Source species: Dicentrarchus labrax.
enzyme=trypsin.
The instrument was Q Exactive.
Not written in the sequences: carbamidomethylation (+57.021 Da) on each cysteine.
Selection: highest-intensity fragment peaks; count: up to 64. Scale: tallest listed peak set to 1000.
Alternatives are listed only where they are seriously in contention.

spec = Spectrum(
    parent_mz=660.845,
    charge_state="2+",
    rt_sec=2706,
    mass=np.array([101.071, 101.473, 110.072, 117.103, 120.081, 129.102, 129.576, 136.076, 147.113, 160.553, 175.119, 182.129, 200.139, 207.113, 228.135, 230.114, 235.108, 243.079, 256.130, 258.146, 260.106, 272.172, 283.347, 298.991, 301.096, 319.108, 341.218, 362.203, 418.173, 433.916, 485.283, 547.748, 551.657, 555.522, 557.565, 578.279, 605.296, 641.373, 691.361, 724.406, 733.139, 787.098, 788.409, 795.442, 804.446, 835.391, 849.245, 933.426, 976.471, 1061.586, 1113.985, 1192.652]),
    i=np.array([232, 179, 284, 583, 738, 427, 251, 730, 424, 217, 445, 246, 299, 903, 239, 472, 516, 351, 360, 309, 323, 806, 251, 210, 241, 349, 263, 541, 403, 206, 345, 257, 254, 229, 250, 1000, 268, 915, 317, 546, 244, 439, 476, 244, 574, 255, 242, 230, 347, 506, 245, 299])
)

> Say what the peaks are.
{"y1": 147.113, "y3": 362.203, "y5": 578.279, "y6": 691.361, "y7": 804.446, "y10": 1061.586, "b2": 260.106, "b4": 418.173, "y1-18": 129.102, "y2-17": 258.146, "internal CSA-18": 301.096, "internal CSA": 319.108, "imm. Q": 101.071}

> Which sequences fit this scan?
VCSAVLISESQK, high